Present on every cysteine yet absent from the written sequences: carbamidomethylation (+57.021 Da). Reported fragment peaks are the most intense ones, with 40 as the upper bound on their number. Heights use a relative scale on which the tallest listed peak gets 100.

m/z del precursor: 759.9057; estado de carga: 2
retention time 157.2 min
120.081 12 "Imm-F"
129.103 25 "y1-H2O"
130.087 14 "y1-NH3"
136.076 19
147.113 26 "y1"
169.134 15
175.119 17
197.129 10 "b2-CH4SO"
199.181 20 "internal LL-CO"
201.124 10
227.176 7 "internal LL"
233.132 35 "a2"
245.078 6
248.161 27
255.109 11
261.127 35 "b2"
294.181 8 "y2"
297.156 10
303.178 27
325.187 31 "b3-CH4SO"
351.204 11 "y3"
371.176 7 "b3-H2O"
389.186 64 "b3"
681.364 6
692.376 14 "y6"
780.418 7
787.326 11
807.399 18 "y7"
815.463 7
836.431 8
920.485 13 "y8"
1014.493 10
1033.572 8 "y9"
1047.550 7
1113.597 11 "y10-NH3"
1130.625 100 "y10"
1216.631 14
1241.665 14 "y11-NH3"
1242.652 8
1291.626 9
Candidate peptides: {"M(+15.99)LQPLLDNQVGFK": "high"}
Mods: oxidation on M1
Formula: C68H111N17O20S
Precursor error: +3.7 ppm
Cleavages seen: 9 of 12
Order not shown by the fragments: M1-L2, N8-V10

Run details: Taxonomy: Homo sapiens. The sample: strain: HEK293T; material: cells; method: Q Exactive, data-dependent MS/MS. Peptides were fragmented with HCD.